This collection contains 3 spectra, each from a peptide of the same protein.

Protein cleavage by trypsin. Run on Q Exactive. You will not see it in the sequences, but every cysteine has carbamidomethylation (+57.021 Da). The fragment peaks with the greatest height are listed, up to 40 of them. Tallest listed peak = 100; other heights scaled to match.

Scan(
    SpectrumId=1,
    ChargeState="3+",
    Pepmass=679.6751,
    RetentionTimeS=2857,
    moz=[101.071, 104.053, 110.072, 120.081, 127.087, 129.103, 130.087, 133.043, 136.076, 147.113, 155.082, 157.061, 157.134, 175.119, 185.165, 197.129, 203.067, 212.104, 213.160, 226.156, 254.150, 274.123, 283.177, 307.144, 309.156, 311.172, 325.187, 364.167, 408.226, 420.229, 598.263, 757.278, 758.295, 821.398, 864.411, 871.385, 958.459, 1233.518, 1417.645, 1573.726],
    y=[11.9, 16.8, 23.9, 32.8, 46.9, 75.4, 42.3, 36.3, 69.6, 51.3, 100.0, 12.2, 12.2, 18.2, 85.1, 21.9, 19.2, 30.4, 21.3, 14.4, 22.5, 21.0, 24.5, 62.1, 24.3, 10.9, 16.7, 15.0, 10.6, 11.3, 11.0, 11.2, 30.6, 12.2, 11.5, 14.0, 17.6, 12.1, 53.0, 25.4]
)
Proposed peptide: IVPGPGVAICDHCIQLCK (99%)
Interpreted peaks:
- y1, 147.11
- y2, 307.14
- y3, 420.23
- y6, 821.40
- y7, 958.46
- y9, 1233.52
- y11, 1417.65
- y13, 1573.73
- y15^2+, 864.41
- b2, 213.16
- y1-H2O, 129.10
- y1-NH3, 130.09
- a2, 185.17
- internal-GPG, 212.10
- internal-VPG, 254.15
- internal-PGPG, 309.16
- internal-GPGV, 311.17
- internal-PGVA, 325.19
- internal-PGPGV, 408.23
- immonium Q, 101.07
- immonium H, 110.07
- immonium C(cam), 133.04

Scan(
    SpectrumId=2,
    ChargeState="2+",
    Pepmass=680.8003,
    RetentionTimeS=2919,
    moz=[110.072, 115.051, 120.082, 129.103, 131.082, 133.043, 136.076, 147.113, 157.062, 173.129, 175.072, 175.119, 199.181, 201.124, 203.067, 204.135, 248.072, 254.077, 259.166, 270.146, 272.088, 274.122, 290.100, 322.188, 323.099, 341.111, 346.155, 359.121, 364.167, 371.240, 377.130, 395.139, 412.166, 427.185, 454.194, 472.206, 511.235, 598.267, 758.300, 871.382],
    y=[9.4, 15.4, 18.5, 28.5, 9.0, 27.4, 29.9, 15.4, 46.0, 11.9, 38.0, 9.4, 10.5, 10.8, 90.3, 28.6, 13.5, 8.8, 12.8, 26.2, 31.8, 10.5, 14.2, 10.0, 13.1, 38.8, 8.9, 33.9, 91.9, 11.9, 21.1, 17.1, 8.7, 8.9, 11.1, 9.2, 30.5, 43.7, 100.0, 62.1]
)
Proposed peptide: SDSSLICSFCGK (99%)
Interpreted peaks:
- y1, 147.11
- y2, 204.14
- y3, 364.17
- y4, 511.24
- y5, 598.27
- y6, 758.30
- y7, 871.38
- b2, 203.07
- b3, 290.10
- b4, 377.13
- y1-H2O, 129.10
- y3-H2O, 346.16
- b3-H2O, 272.09
- b4-H2O, 359.12
- b5-H2O, 472.21
- a2, 175.07
- internal-SL-CO, 173.13
- internal-SL, 201.12
- internal-CS, 248.07
- internal-IC, 274.12
- internal-CSF, 395.14
- immonium F, 120.08
- immonium C(cam), 133.04

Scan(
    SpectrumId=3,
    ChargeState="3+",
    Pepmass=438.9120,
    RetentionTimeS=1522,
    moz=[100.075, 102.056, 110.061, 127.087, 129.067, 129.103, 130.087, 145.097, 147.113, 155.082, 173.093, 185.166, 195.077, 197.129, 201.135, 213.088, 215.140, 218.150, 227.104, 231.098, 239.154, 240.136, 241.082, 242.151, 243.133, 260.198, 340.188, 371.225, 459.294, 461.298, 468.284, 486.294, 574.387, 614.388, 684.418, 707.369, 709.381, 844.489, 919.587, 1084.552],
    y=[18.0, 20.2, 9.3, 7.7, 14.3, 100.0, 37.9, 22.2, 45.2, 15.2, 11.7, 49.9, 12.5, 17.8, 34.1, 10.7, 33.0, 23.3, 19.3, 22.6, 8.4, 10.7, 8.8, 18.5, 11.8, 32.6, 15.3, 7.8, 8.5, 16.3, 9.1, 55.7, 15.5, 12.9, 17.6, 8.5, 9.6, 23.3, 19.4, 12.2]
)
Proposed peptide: VIEETEKPELK (99%)
Interpreted peaks:
- y1, 147.11
- y2, 260.20
- y4, 486.29
- y5, 614.39
- y1-H2O, 129.10
- y1-NH3, 130.09
- y4-H2O, 468.28
- y9-H2O, 1084.55
- a2, 185.17
- internal-PEL, 340.19
- immonium E, 102.06

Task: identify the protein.
ATP-dependent Clp protease ATP-binding subunit ClpX (clpX, A0AA87NLW9, Treponema medium).

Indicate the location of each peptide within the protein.
SDSSLICSFCGK (6-17), IVPGPGVAICDHCIQLCK (25-42), VIEETEKPELK (397-407).

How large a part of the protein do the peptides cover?
In residues: 41 of 414, or 10%.